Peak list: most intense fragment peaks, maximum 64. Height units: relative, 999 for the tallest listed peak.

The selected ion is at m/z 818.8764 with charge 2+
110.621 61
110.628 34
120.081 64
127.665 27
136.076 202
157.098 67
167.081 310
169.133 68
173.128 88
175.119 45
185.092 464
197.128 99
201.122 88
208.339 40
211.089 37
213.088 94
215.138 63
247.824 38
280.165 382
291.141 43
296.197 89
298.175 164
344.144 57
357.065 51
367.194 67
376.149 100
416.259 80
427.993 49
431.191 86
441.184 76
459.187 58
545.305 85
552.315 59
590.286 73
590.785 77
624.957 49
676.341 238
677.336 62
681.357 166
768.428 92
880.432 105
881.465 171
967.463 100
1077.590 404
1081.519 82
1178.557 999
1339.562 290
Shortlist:
* PSIC[Carbamidomethyl]PN[Deamidated]SGFMEQLR, uncertain
* PSIC[Carbamidomethyl]PNSGFMEQLR as its M+1 isotope, uncertain
The extra dalton could be deamidation or an isotope peak.
Source protein: Dual specificity protein phosphatase 19 (DUSP19, Q8WTR2)
Organism: Homo sapiens
Matched peaks (best match):
y1: 175.119
y3: 416.259
y4: 545.305
y5: 676.341
y7: 880.432
y8: 967.463
y11: 1339.562
b2: 185.092
b3: 298.175
b2-H2O: 167.081
b3-H2O: 280.165
a2: 157.098
imm(F): 120.081

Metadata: Source species: Homo sapiens. Cleavage enzyme: trypsin. Fragmented using HCD.